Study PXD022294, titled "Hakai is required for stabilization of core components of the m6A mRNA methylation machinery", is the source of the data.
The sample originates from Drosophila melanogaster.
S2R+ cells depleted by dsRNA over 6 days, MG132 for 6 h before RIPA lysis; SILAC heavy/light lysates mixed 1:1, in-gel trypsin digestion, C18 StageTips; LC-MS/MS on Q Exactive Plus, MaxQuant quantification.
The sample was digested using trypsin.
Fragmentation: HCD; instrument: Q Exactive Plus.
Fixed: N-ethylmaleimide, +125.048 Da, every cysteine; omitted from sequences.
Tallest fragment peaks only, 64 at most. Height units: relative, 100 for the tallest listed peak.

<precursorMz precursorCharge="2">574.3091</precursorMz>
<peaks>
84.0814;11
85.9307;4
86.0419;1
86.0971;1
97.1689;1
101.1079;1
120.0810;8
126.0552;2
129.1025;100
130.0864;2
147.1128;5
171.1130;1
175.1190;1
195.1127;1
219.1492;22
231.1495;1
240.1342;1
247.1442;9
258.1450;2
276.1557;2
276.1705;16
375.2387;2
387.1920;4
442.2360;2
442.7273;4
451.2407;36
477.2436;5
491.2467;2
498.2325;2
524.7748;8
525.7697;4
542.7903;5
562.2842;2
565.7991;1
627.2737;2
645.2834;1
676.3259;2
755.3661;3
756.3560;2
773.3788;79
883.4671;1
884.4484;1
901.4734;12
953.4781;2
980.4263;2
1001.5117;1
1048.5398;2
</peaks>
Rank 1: VFKPNASQEK (high)
Mods: none | Molecular formula: C51H82N14O16 | Precursor error: +0.3 ppm | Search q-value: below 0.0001
Assignments:
84.08	K-NH3 immonium
101.11	K immonium
120.08	F immonium
129.10	y1-H2O
130.09	y1-NH3
147.11	y1
219.15	a2
247.14	b2
258.15	y2-H2O
276.16	y2
276.17	int(FK)
375.24	b3
387.19	y7++
442.24	y8-H2O++
442.73	y8-NH3++
451.24	y8++
491.25	y4
498.23	int(PNASQ)
524.77	y9++
562.28	y5
565.80	prec-NH3++
627.27	int(PNASQE)
676.33	y6
755.37	y7-H2O
756.36	y7-NH3
773.38	y7
883.47	y8-H2O
884.45	y8-NH3
901.47	y8
1001.51	b9
1048.54	y9